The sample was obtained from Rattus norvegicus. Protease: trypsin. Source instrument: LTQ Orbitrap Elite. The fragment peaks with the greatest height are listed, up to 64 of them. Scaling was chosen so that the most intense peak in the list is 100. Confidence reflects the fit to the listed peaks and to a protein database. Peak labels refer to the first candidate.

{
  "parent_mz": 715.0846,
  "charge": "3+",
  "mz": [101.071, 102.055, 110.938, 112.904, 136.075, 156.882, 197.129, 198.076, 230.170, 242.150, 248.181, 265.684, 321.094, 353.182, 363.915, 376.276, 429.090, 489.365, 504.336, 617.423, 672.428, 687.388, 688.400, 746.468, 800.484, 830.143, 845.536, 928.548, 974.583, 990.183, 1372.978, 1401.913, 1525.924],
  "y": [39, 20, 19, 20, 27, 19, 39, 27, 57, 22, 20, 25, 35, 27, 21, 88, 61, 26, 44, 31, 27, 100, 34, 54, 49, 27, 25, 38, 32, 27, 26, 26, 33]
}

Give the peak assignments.
y1 at 376.276, y2 at 504.336, y3 at 617.423, y4 at 746.468, y5 at 845.536, y6 at 974.583, b5 at 687.388, b6 at 800.484, b7 at 928.548, imm Q at 101.071, imm E at 102.055, whole tag at 230.170

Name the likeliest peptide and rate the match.
(+229.16)-LGGTELQQLEVELQK(+229.16)
Confidence in the match: confident

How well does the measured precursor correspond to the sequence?
The calculated m/z equals 715.0840; accordingly, the error equals +0.8 ppm.

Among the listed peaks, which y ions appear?
y1, y2, y3, y4, y5 and y6.